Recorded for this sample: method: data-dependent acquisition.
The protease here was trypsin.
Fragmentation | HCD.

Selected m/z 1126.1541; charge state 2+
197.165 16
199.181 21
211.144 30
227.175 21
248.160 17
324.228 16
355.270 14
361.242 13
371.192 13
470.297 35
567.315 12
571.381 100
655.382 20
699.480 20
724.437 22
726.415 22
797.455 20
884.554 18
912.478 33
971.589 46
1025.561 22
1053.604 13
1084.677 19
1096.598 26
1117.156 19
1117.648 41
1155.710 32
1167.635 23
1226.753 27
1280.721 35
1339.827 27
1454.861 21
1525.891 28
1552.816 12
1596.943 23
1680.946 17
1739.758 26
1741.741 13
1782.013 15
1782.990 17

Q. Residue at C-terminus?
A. K = lysine.

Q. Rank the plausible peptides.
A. KLLDNAAADLAAISGQKPLITK (0.99)

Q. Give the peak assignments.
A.
571.381,y5
971.589,y9
1117.648,prec-NH3++
1280.721,b13
470.297,b4
912.478,b9
1155.710,y11
211.144,int PL
1525.891,y15
1339.827,y13
1226.753,y12
1096.598,b11
1596.943,y16
1167.635,b12
1025.561,b10
726.415,b7
1454.861,y14
199.181,int LL-CO
227.175,int LL
699.480,y6
797.455,b8
655.382,b6
1084.677,y10
1117.156,prec-H2O++
884.554,y8
248.160,y2
1680.946,b17
324.228,int PLI
1782.013,y18
355.270,b3
371.192,int AADL
361.242,y3
1053.604,y21-NH3++
567.315,b5-NH3
1552.816,b16

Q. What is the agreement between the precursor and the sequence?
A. Calculated m/z 1126.1546 implies an error of -0.5 ppm.

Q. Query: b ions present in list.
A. b3, b4, b6, b7, b8, b9, b10, b11, b12, b13, b16 and b17.